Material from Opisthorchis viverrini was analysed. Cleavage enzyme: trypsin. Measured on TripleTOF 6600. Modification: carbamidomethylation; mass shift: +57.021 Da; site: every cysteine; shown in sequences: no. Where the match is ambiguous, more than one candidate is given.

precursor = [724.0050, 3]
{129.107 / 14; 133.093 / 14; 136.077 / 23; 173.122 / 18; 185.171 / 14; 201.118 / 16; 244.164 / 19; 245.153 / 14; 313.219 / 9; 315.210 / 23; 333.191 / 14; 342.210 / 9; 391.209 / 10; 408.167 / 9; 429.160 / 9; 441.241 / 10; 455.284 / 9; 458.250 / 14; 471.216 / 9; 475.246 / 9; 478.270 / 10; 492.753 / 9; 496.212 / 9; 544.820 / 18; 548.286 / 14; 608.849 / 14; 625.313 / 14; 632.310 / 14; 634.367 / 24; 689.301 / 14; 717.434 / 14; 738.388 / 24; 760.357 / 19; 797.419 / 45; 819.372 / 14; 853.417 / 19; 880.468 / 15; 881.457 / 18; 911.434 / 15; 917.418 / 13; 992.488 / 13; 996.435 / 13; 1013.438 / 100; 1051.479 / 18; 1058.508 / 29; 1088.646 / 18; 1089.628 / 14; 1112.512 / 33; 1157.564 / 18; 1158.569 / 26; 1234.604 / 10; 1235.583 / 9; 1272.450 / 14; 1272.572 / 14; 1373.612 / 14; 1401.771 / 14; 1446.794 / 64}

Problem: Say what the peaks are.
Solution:
y2	244.164
y3	315.210
y5	625.313
y6	738.388
y7	853.417
y8	1013.438
y9	1112.512
y10	1272.572
y11	1373.612
b4	478.270
b6	634.367
b7	797.419
b9	1058.508
b10	1157.564
y8-17	996.435
b8-18	880.468
b8-17	881.457
b8-17(2+)	441.241
imm Y	136.077

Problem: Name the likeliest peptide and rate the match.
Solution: KVYSGVYTCVCDLM(ox)YAPK
Probability: 0.99
Other contenders: -

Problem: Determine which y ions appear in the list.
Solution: y2, y3, y5, y6, y7, y8, y9, y10 and y11.

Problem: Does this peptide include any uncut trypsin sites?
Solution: It contains 1, located after K1.

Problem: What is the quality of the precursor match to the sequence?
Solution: Theoretical m/z = 724.0054, thus error = -0.6 ppm.

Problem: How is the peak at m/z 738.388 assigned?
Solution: m/z 738.388 is assigned as y6, that is, the last 6 residues (LMYAPK), charge 1+.